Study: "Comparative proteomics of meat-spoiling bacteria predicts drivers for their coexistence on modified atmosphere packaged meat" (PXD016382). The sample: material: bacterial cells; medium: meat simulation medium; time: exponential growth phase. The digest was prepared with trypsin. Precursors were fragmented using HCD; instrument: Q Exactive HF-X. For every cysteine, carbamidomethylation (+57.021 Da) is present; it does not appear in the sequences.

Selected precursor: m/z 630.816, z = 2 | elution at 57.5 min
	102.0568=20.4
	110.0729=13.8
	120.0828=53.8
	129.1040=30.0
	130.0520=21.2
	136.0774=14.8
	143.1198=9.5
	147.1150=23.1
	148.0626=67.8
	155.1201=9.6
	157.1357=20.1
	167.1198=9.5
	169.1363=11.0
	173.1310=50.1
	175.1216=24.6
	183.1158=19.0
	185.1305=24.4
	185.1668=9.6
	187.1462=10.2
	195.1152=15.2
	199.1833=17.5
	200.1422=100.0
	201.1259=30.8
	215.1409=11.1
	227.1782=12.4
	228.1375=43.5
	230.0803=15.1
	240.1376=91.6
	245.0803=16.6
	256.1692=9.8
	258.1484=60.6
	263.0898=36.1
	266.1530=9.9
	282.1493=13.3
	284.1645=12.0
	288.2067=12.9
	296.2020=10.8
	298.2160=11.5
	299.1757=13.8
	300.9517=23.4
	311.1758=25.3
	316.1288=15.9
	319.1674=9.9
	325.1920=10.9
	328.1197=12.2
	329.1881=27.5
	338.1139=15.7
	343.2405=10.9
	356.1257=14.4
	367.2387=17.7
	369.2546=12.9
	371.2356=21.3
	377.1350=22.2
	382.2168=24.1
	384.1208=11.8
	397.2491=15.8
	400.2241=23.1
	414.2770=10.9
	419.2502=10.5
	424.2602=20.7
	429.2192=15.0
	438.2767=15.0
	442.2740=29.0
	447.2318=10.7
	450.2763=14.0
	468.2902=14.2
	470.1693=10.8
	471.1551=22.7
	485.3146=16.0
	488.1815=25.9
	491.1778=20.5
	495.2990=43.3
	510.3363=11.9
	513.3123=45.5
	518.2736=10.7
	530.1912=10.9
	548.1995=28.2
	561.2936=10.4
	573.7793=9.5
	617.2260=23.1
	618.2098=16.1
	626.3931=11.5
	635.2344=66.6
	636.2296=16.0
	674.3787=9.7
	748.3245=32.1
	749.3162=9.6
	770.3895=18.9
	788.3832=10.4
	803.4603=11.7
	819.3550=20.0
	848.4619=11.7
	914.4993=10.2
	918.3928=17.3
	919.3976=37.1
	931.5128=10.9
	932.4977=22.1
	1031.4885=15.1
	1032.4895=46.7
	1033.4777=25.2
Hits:
* GSLLAALSGNGGDE [secure]
PTMs: none | Bond coverage: 10 of 13 | Protein's organism: Brochothrix thermosphacta | Stretches of unproven order: G1-L3
Peak identities: y(1)+ 148.06 | y(2)+ 263.09 | y(4)+ 377.14 | y(5)+ 491.18 | y(6)+ 548.20 | y(7)+ 635.23 | y(8)+ 748.32 | y(9)+ 819.36 | b(3)+ 258.15 | b(4)+ 371.24 | b(5)+ 442.27 | b(6)+ 513.31 | b(7)+ 626.39 | y(1)-H2O+ 130.05 | y(2)-H2O+ 245.08 | y(6)-H2O+ 530.19 | y(7)-H2O+ 617.23 | y(7)-NH3+ 618.21 | b(3)-H2O+ 240.14 | b(5)-H2O+ 424.26 | b(6)-H2O+ 495.30 | a(4)+ 343.24 | a(5)+ 414.28 | a(6)+ 485.31 | int(GGD) 230.08 | int(LAA) 256.17 | int(LLA) 298.22 | int(SGNG) 316.13 | int(ALSG) 329.19 | int(LLAA) 369.25 | imm E 102.06